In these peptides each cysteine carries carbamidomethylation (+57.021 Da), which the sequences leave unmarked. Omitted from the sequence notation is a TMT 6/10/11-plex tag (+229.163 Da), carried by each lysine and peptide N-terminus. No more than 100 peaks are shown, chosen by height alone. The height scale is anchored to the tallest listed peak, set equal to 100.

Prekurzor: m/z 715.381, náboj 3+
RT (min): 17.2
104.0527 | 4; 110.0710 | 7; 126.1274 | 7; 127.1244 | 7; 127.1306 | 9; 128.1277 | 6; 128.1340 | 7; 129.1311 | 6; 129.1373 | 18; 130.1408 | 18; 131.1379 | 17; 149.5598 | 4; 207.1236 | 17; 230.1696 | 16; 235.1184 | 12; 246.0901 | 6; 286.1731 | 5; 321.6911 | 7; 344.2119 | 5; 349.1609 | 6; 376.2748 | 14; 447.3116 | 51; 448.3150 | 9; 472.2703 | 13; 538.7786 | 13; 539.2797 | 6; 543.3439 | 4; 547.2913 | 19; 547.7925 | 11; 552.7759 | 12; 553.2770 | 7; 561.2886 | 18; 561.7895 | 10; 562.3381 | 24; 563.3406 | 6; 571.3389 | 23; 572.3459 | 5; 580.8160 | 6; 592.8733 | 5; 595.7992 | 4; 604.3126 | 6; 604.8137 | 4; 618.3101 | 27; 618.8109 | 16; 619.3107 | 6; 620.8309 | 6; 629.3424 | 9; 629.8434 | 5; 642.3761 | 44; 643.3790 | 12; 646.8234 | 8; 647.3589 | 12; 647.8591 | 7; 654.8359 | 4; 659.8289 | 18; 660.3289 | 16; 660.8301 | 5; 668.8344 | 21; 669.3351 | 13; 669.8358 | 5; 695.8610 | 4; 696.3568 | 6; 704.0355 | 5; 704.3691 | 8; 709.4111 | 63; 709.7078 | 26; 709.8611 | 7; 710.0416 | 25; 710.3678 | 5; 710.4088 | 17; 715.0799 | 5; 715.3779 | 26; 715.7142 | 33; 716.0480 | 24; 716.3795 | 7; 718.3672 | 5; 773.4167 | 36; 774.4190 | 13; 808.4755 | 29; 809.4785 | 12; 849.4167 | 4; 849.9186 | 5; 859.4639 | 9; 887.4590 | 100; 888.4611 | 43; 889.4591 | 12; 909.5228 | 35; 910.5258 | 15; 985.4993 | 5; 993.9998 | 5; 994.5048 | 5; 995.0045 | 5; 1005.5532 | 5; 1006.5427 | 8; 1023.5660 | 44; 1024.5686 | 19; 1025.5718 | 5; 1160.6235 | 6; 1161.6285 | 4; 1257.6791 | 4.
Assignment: NQVAMNPHNTVFDAK (prob. 0.99)
Chemical formula: C88[13C]8H152N24[15N]2O27S
Explained intensity: 87%
Bond coverage: 14 of 14
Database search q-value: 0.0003
Source protein: Heat shock protein 70-like protein (CTHT_0007430, G0RYP6)
Stretches of unproven order: none
Assignments: 887.46 [b(6)], 709.41 [y(4)], 447.31 [y(2)], 642.38 [b(4)], 1023.57 [y(7)], 888.46 [b(6) 13C], 773.42 [b(5)], 909.52 [y(6)], 715.71 [prec+++ 13C], 808.48 [y(5)], 618.31 [b(9)++], 709.71 [prec-NH3+++], 715.38 [prec+++], 710.04 [prec-NH3+++ 13C], 562.34 [y(3)], 716.05 [prec+++ 13C2], 571.34 [b(3)], 668.83 [b(10)++], 1024.57 [y(7) 13C], 561.29 [b(8)++], 130.14 [reporter ion], 659.83 [b(10)-H2O++], 129.14 [reporter ion], 207.12 [PH-CO internal], 131.14 [reporter ion], 618.81 [b(9)++ 13C], 230.17 [intact tag], 660.33 [b(10)-H2O++ 13C], 910.53 [y(6) 13C], 376.27 [y(1)], 669.34 [b(10)++ 13C], 774.42 [b(5) 13C], 472.27 [b(2)], 235.12 [PH internal], 552.78 [b(8)-NH3++], 643.38 [b(4) 13C], 809.48 [y(5) 13C], 889.46 [b(6) 13C2], 561.79 [b(8)++ 13C], 629.34 [y(9)++], 448.32 [y(2) 13C], 127.13 [reporter ion], 859.46 [a(6)], 1006.54 [y(7)-NH3], 553.28 [b(8)-NH3++ 13C], 127.12 [reporter ion], 126.13 [reporter ion], 128.13 [reporter ion], 110.07 [imm H], 716.38 [prec+++ 13C3], 709.86 [b(11)-NH3++], 128.13 [reporter ion], 1160.62 [y(8)], 349.16 [NPH internal], 129.13 [reporter ion], 563.34 [y(3) 13C], 619.31 [b(9)++ 13C2], 580.82 [y(8)++], 246.09 [MN internal], 620.83 [y(9)-NH3++], 660.83 [b(10)-H2O++ 13C2], 344.21 [b(1)], 629.84 [y(9)++ 13C], 669.84 [b(10)++ 13C2], 849.92 [b(13)++ 13C], 718.37 [b(11)++], 1025.57 [y(7) 13C2], 1005.55 [y(7)-H2O], 572.35 [b(3) 13C], 710.37 [b(11)-NH3++ 13C], 849.42 [b(13)++], 543.34 [a(3)], 1161.63 [y(8) 13C], 104.05 [imm M], 1257.68 [y(9)]

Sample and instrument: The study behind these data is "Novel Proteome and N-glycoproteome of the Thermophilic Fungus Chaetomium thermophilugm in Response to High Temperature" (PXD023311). The origin of the sample is Thermochaetoides thermophila. Sample details: strain: CGMCC 3.17990; material: mycelium; medium: CCM medium; time: 3 days growth; temperature: 30, 50 and 55 °C mixed in one TMT set; fraction: 8. The protein sample was treated with trypsin for digestion. Fragment spectra were generated by HCD and measured on Q Exactive Plus.